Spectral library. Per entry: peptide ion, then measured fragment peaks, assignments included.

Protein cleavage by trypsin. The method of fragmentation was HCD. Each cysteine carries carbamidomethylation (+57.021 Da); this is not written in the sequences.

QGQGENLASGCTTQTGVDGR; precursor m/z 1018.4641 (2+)
127.198	5	?
131.546	2	?
138.055	3	?
140.048	3	?
175.119	7	y1
186.089	6	b2
204.087	6	?
228.135	3	int NL
232.140	57	y2
232.164	3	?
245.114	6	?
280.092	2	?
296.136	3	b3-H2O
297.120	25	b3-NH3
298.105	2	?
301.115	5	int GEN
314.146	8	b3
347.166	27	y3
354.138	14	b4-NH3
386.208	2	?
414.199	2	int GENL
446.238	2	y4
455.188	3	?
465.177	3	?
466.159	3	?
469.172	2	?
482.202	7	b5-H2O
483.181	17	b5-NH3
500.214	3	b5
503.259	26	y5
525.232	3	?
563.180	3	?
579.223	7	?
580.206	7	?
582.260	2	?
596.254	6	b6-H2O
597.225	20	b6-NH3
599.272	2	?
604.305	27	y6
614.251	2	b6
682.319	2	?
692.306	10	?
693.288	8	?
709.334	9	b7-H2O
710.310	55	b7-NH3
715.342	2	y7-NH3
732.367	11	y7
763.346	3	?
764.330	3	?
780.373	2	b8-H2O
781.348	13	b8-NH3
798.377	6	b8
833.409	18	y8
867.395	3	b9-H2O
868.385	3	b9-NH3
916.913	2	y18-H2O++
934.464	19	y9
954.450	3	?
983.422	2	?
1000.443	11	?
1009.454	93	parent-H2O++
1094.499	14	y10
1151.511	57	y11
1220.539	7	y12-H2O
1238.542	100	y12
1274.533	3	?
1291.583	8	y13-H2O
1309.581	87	y13
1309.934	3	?
1319.577	3	?
1422.658	23	y14
1423.690	7	?
1536.700	22	y15
1537.731	7	?
1665.766	2	y16
1722.763	17	y17
1786.767	4	b18-H2O
Certainty: firm

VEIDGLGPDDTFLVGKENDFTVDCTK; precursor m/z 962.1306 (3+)
120.081	30	Imm-F
129.102	29	y1-H2O
130.086	7	y1-NH3
136.075	53	?
140.107	12	?
147.112	12	y1
169.097	7	?
171.113	7	int GL
175.119	9	?
182.081	10	?
197.129	7	?
201.087	7	?
201.123	61	a2
210.025	19	?
215.139	7	?
229.118	100	b2
234.145	7	?
242.150	7	?
245.077	7	?
286.139	26	int IDG
303.434	10	?
328.114	9	int PDD
342.203	8	b3
345.143	22	?
347.155	18	?
385.207	7	?
397.172	8	?
401.165	7	?
402.113	8	?
408.189	19	y3
415.184	7	int EIDG
501.180	20	?
514.252	20	b5
523.218	23	y4
572.215	24	?
622.286	9	y5
643.253	30	?
707.316	13	y12++
723.330	11	y6
740.300	10	?
756.341	10	?
819.436	54	?
827.395	8	?
845.400	10	?
847.434	7	?
855.318	7	?
856.438	10	?
870.393	22	y7
892.447	9	?
898.428	7	?
937.445	10	y16++
944.472	9	?
946.975	7	?
947.481	12	?
955.978	8	?
956.480	18	?
970.361	11	?
984.497	13	?
984.987	8	?
985.433	7	y8
993.005	10	?
994.973	7	y17++
995.458	11	?
1006.442	7	?
1064.543	7	?
1067.540	7	?
1069.407	15	?
1076.543	8	?
1092.523	11	?
1095.502	8	?
1099.474	10	y9
1101.009	39	y19++
1104.505	8	?
1120.516	9	y20-H2O++
1121.002	7	y20-NH3++
1126.547	9	?
1129.519	89	y20++
1133.554	14	?
1168.473	14	?
1183.560	7	?
1184.560	8	?
1186.561	15	?
1207.588	18	?
1211.623	14	?
1212.565	7	?
1214.579	23	y22++
1228.519	16	y10
1252.581	7	?
1261.593	9	?
1262.113	13	?
1263.575	7	y23-NH3++
1272.086	23	y23++
1281.561	8	?
1306.651	11	?
1328.636	13	y24++
1329.617	10	?
1352.601	10	?
1413.630	43	y12
1512.694	14	y13
1625.761	7	y14
Certainty: good

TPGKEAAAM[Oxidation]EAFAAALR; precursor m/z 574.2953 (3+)
120.081	62	Imm-F
129.102	59	?
130.086	16	?
136.076	26	?
143.118	4	?
147.113	21	?
155.081	4	int PG
158.091	4	y1-NH3
166.087	9	?
169.097	4	?
169.133	5	?
171.113	14	a2
173.129	9	?
175.119	21	y1
183.113	5	?
185.092	4	?
185.128	3	int AL
185.165	9	?
187.071	4	?
187.145	7	?
188.038	9	?
197.128	5	?
199.108	10	b2
199.180	15	?
201.124	19	?
205.063	14	?
209.140	8	?
213.087	12	?
219.078	9	int AM[Oxidation]
229.118	9	?
237.135	12	?
242.151	4	?
248.160	14	?
249.124	11	?
274.188	11	?
283.177	4	int PGK
301.188	10	?
313.121	4	?
318.193	3	?
336.203	8	?
347.230	5	?
348.122	4	int AM[Oxidation]E
354.688	20	b8-H2O++
359.240	8	y3
405.214	20	?
419.211	4	?
430.276	32	y4
431.123	4	?
435.736	4	?
437.212	12	b9++
446.235	4	?
451.203	4	?
454.728	4	?
469.729	4	?
483.257	4	int PGKEA
487.731	4	?
501.315	59	y5
501.732	14	b10++
505.251	4	?
519.280	5	?
523.250	5	?
528.267	3	?
537.255	11	b11++
550.236	9	?
552.966	4	?
554.289	4	?
561.319	4	?
564.796	9	?
584.300	4	b6
609.317	22	?
611.315	5	?
625.328	5	?
627.324	23	?
637.322	5	?
648.382	100	y6
655.343	5	b7
663.321	4	?
664.324	11	?
683.344	3	?
698.406	7	?
701.376	11	?
708.376	22	b8-H2O
711.904	4	?
719.420	38	y7
726.387	38	b8
732.356	4	?
747.380	13	?
760.425	10	?
761.890	3	y15++
765.377	19	b16-NH3++
804.388	4	?
825.457	4	?
830.435	15	?
834.426	4	?
848.463	30	y8
849.456	15	?
870.470	12	?
894.425	18	?
896.452	4	?
995.487	4	y9
Certainty: firm

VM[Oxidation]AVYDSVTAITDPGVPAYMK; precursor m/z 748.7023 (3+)
126.943	2	?
129.102	6	y1-H2O
130.085	1	y1-NH3
136.075	4	Imm-Y
141.102	1	int PA-CO
145.097	1	int TA-CO
147.112	6	y1
155.081	12	int PG
157.133	5	int AI-CO
166.086	17	?
169.097	9	int PA
173.092	5	int TA
183.112	7	b2-CH4SO
185.128	4	int AI
189.087	2	int TD-CO
197.069	5	?
197.128	2	int VP
213.087	4	int DP
215.138	2	int IT
217.081	2	int TD
219.079	2	int M[Oxidation]A
226.155	4	?
230.083	4	?
247.111	15	b2
254.149	9	b3-CH4SO
268.166	2	int VPA
270.108	4	int DPG
270.145	4	?
274.137	1	?
278.154	7	y2
286.175	2	int TAI
303.377	4	?
305.159	1	y5++
312.155	2	?
318.147	18	b3
332.159	14	int PAY
341.180	2	?
369.212	1	?
371.152	2	int TDPG
385.167	1	?
389.225	7	?
391.673	1	?
417.215	12	b4
418.207	4	?
419.200	2	?
422.238	4	int PGVPA
431.727	22	y8++
435.206	4	?
441.211	10	y3
447.185	2	?
463.200	6	int PAYM
470.222	4	?
473.716	7	?
481.213	5	int M[Oxidation]AVY
482.725	54	?
484.238	2	?
486.236	4	?
491.732	9	?
504.247	1	?
518.244	21	?
525.281	1	?
557.307	1	?
571.289	4	?
580.280	2	b5
585.306	9	?
591.291	4	?
596.241	1	?
601.259	2	?
609.305	81	y5
611.304	5	?
617.292	2	?
619.270	2	?
625.304	2	?
688.352	2	?
695.303	6	b6
696.316	1	?
700.327	2	?
708.366	5	y6
716.346	5	?
718.339	4	b7-CH4SO
734.349	2	?
736.346	2	?
764.331	11	b7-H2O
765.401	7	y7
766.382	2	?
782.337	18	b7
801.377	2	?
862.447	100	y8
881.402	7	b8
936.413	2	?
954.410	2	?
964.446	11	b9-H2O
977.472	14	y9
1017.471	2	?
1035.473	5	b10-H2O
1049.537	2	?
1053.486	4	b10
1078.521	23	y10
1191.603	5	y11
1262.638	4	y12
Certainty: firm

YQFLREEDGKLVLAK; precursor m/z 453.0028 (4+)
120.081	12	Imm-F
126.935	2	?
129.102	42	y1-H2O
130.086	14	y1-NH3
136.075	100	Imm-Y
147.044	14	?
147.112	19	y1
157.134	1	?
173.127	2	?
175.119	2	?
181.097	21	?
181.114	1	?
185.164	9	int LV-CO
186.124	7	int GK
187.144	2	?
200.140	3	y2-H2O
201.124	3	y2-NH3
202.086	1	?
213.159	9	int LV
218.149	12	y2
233.164	3	?
235.144	1	?
243.144	1	?
244.164	1	?
249.160	9	?
258.075	3	?
261.635	1	?
275.102	4	b2-NH3
277.154	4	?
283.138	1	?
288.202	1	?
292.128	10	b2
303.380	5	?
326.244	3	int LVL
331.234	11	y3
336.245	1	y6++
364.754	16	y7++
412.252	6	?
422.266	3	y8++
425.211	3	?
430.303	11	y4
434.772	2	?
451.216	1	?
457.598	1	y12+++
460.266	1	?
491.314	3	?
500.623	3	?
506.625	13	y13+++
513.314	11	?
528.287	1	?
530.217	1	int REED
535.784	4	?
537.634	3	?
540.849	4	?
543.306	6	?
543.386	14	y5
543.640	21	?
543.738	1	?
544.787	4	?
549.647	1	?
580.318	3	?
587.336	1	?
591.299	3	?
594.319	1	?
600.307	5	?
608.819	1	?
618.357	1	?
621.334	3	?
621.823	1	?
622.870	1	?
626.395	4	?
629.354	1	y11++
635.840	1	?
636.333	2	?
649.374	1	?
649.838	1	?
675.347	1	?
685.900	3	y12++
692.382	2	?
697.326	1	?
754.491	1	?
759.437	1	y13++
786.374	1	?
790.370	13	?
843.520	1	y8
847.391	3	?
859.439	1	?
864.417	2	?
868.530	4	?
901.402	10	?
918.427	3	?
958.432	3	?
975.467	6	?
976.458	1	?
1086.521	1	?
Certainty: firm